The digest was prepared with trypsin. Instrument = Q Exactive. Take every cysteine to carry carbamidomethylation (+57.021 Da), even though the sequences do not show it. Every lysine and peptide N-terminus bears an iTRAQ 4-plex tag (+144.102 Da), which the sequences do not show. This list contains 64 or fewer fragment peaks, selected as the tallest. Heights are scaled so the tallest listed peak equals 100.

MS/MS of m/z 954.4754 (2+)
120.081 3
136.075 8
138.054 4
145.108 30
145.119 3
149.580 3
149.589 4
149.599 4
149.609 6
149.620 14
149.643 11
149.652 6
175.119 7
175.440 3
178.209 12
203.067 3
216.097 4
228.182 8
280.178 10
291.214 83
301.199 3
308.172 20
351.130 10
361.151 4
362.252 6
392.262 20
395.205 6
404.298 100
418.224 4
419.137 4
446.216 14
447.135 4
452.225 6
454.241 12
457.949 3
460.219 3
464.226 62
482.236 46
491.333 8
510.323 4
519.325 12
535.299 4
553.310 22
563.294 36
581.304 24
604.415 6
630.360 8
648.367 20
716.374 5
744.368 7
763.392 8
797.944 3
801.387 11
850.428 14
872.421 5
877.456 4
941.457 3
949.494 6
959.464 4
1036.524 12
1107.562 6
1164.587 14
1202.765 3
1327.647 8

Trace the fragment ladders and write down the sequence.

Neutral precursor mass: 1906.936 Da, from m/z 954.4754 at charge 2+.

y fragments, read from the C-terminus, starting with one water and one proton (19.018):
y1 291.214: +272.196 = K(+144.10)
y2 404.298: +113.084 = L/I
y3 519.325: +115.027 = D
y4 648.367: +129.042 = E
y5 763.392: +115.025 = D
y6 850.428: +87.036 = S
y7 949.494: +99.066 = V
y8 1036.524: +87.030 = S
y9 1107.562: +71.038 = A
y10 1164.587: +57.025 = G
y11 1327.647: +163.060 = Y
Remaining mass between the last y ion and MH+: 580.30 = a gap of unknown composition

For the b series, read from the N-terminus and start from a proton (1.007):
b1 308.172: +307.165 = Y with the terminal +144.10
b2 395.205: +87.033 = S
b3 482.236: +87.031 = S
b4 581.304: +99.068 = V
b5 744.368: +163.064 = Y
b6 801.387: +57.019 = G
b7 872.421: +71.034 = A
b8 959.464: +87.043 = S

The matched peptide is YSSVYGASVSDEDLK, calculated mass 1906.940 Da. Caveat: nothing in these steps tells L from I.

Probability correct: 0.99
Fragment annotation:
m/z 136.075: imm. Y
m/z 145.108: intact tag
m/z 203.067: SD internal
m/z 216.097: GAS internal
m/z 280.178: a1
m/z 291.214: y1
m/z 308.172: b1
m/z 395.205: b2
m/z 404.298: y2
m/z 447.135: SDED internal
m/z 454.241: a3
m/z 464.226: b3-H2O
m/z 482.236: b3
m/z 519.325: y3
m/z 553.310: a4
m/z 563.294: b4-H2O
m/z 581.304: b4
m/z 630.360: y4-H2O
m/z 648.367: y4
m/z 716.374: a5
m/z 744.368: b5
m/z 763.392: y5
m/z 801.387: b6
m/z 850.428: y6
m/z 872.421: b7
m/z 949.494: y7
m/z 959.464: b8
m/z 1036.524: y8
m/z 1107.562: y9
m/z 1164.587: y10
m/z 1327.647: y11